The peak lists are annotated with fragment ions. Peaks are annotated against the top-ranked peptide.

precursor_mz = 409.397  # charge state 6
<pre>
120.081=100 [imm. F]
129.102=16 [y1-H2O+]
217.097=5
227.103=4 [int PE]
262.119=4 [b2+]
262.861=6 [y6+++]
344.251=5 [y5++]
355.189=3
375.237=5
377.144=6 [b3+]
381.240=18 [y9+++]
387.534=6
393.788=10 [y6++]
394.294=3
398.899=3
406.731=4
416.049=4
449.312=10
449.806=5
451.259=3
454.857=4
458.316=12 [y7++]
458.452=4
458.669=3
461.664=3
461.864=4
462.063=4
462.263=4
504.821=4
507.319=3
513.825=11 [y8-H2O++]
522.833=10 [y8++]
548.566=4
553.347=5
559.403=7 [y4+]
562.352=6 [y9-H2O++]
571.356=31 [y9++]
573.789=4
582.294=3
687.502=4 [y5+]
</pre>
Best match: FNDM[Oxidation]KVRKSSTPEEVKKRKK (fairly confident, 90%)
Modified residues: oxidation on M4; Theoretical neutral mass: 2450.3428 Da; Backbone bonds with an ion: 8 of 19; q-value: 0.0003; Protein match: Cofilin-1 (CFL1, P23528); Organism: Homo sapiens

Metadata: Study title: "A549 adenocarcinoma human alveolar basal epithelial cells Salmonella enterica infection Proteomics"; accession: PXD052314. Species in the dataset: Escherichia coli and Homo sapiens. Sample conditions: strain: A549; material: cells. Digestion protocol: none (no protease). The spectra come from Orbitrap Exploris 480, and fragmentation was by HCD.